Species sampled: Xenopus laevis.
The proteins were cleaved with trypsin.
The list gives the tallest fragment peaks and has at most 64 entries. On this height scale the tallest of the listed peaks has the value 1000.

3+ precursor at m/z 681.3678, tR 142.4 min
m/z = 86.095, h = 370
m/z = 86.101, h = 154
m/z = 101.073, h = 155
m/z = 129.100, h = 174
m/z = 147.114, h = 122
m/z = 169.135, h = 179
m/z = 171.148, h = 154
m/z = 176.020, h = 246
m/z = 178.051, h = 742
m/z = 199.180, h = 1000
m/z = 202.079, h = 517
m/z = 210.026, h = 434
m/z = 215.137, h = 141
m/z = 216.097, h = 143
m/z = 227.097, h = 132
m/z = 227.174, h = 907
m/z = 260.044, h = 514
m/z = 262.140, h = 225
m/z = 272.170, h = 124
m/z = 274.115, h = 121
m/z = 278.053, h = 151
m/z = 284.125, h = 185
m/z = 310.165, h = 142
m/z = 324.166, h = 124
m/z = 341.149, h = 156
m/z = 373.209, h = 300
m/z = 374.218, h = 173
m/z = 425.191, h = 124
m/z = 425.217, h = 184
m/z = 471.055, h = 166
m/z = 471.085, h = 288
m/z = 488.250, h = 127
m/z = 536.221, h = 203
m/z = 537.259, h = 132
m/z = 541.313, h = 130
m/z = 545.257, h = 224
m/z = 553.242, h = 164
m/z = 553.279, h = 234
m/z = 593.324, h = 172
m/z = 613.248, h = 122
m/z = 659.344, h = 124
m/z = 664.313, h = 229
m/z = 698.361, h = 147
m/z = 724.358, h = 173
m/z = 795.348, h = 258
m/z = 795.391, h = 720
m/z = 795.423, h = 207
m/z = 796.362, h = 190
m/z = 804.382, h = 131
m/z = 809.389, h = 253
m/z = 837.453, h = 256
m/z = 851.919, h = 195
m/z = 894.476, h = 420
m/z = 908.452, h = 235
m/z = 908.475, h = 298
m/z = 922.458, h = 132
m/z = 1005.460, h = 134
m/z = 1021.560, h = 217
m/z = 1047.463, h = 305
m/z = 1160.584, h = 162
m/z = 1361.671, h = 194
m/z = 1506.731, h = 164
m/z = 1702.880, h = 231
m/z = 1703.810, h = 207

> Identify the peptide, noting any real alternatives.
LILPVGPEGGSQVLEQYDK, 99%

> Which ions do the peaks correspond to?
199.180 a2+
227.174 b2+
795.391 y6+
202.079 GGS internal
894.476 y7+
86.095 imm(L/I)
908.452 y17++
553.279 y4+
1702.880 y16+
664.313 y5-H2O+
262.140 y2+
1021.560 precursor++
536.221 y4-NH3+
851.919 y16++
284.125 GPE internal
129.100 y1-H2O+
1506.731 y14+
341.149 GPEG internal
101.073 imm(Q)
1005.460 y8-NH3+
425.191 y3+
147.114 y1+

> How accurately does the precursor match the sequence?
The mass error is +4.1 ppm, as the calculated m/z is 681.3650.

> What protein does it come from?
Protein-L-isoaspartate O-methyltransferase (XB5997770.L, A0A1L8FB13), residues 215 to 233.

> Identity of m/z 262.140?
The ion y2+ gives the peak at m/z 262.140; it corresponds to the last 2 residues (DK), charge 1+.